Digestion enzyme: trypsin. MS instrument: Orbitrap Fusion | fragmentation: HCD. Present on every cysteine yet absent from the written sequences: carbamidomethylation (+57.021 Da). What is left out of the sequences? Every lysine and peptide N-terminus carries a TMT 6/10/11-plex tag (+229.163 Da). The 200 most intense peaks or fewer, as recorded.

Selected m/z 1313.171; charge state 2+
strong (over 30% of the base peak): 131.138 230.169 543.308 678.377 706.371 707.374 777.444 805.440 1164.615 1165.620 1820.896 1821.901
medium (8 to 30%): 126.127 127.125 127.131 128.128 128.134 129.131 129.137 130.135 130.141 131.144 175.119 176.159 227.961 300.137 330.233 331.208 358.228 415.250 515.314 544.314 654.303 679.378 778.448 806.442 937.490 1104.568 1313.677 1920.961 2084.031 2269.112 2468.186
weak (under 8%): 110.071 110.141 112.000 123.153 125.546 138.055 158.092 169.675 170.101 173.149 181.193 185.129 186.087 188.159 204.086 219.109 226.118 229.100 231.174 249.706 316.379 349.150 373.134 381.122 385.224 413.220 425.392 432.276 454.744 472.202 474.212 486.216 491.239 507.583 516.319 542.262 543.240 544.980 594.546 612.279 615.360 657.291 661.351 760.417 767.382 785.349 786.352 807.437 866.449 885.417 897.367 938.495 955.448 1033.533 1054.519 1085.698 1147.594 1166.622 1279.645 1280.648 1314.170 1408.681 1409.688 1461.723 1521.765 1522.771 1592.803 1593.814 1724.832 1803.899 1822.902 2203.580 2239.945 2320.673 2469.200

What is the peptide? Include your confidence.
QGQYVPMAIEDQVAVIYCGVR
Match confidence: 0.99

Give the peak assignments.
706.371 b_4, 543.308 b_3, 805.440 b_5, 131.138 tag reporter, 678.377 a_4, 230.169 tag ion, 707.374 b_4 M+1, 1165.620 y_10 M+1, 1820.896 y_16, 1164.615 y_10, 777.444 a_5, 130.141 tag reporter, 358.228 b_1, 806.442 b_5 M+1, 515.314 a_3, 128.128 tag reporter, 126.127 tag reporter, 129.137 tag reporter, 129.131 tag reporter, 415.250 b_2, 130.135 tag reporter, 131.144 tag reporter, 175.119 y_1, 127.131 tag reporter, 330.233 a_1, 544.314 b_3 M+1, 128.134 tag reporter, 127.125 tag reporter, 778.448 a_5 M+1, 1104.568 b_8, 654.303 y_5, 937.490 y_8, 300.137 int PMA, 679.378 a_4 M+1, 331.208 y_3, 657.291 int PMAIED, 491.239 y_4, 1033.533 b_7, 542.262 int PMAIE, 516.319 a_3 M+1, 767.382 y_6, 373.134 int EDQ, 1147.594 y_10-17, 1522.771 y_13 M+1, 1593.814 y_14 M+1, 1280.648 y_11 M+1, 1521.765 y_13, 1592.803 y_14, 1279.645 y_11, 1461.723 b_11, 938.495 y_8 M+1, 1408.681 y_12, 349.150 int GQY, 1409.688 y_12 M+1, 486.216 int IEDQ, 474.212 y_4-17, 229.100 int PM, 231.174 tag ion M+1, 1166.622 y_10 M+2, 381.122 int YCG, 158.092 y_1-17, 185.129 int AI, 866.449 y_7, 472.202 int EDQV, 413.220 int PMAI, 186.087 int GQ

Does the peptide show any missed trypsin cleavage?
No missed sites.

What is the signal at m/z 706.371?
Assignment for m/z 706.371: b_4, i.e. the first 4 residues (QGQY), charge 1+.

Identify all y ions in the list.
y1, y3, y4, y5, y6, y7, y8, y10, y11, y12, y13, y14 and y16.

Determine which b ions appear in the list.
b1, b2, b3, b4, b5, b7, b8 and b11.